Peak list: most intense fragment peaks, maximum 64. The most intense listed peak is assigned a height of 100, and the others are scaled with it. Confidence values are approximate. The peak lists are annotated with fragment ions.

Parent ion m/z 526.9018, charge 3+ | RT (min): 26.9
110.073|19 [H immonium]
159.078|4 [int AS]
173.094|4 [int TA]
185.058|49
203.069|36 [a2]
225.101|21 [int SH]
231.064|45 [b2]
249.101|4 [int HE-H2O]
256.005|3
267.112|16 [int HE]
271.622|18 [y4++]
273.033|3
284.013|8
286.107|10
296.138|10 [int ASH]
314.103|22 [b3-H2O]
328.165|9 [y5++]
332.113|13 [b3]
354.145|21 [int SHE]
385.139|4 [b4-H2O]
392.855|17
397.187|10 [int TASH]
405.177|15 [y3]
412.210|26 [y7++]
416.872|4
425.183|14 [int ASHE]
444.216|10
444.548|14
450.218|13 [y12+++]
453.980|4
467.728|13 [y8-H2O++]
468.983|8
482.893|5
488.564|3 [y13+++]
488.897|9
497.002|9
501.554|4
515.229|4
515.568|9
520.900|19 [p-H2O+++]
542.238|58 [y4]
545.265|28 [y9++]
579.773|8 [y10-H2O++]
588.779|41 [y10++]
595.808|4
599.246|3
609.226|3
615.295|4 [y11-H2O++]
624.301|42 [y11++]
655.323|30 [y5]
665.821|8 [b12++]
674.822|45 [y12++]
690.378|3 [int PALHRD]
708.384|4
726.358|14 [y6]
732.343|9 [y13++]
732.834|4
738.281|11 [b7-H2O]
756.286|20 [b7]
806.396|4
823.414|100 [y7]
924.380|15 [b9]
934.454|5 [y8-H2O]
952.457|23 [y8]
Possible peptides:
#1 DDTASHEPALHRDD [firm, 99%]
Mods: none
Precursor error: +8.2 ppm
Protein: Autoimmune regulator (AIRE, O43918)
Observed mass: 1577.684 Da
Residues whose order the peaks leave open: none

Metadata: The specimen is from Homo sapiens. The peptide ions were fragmented by HCD.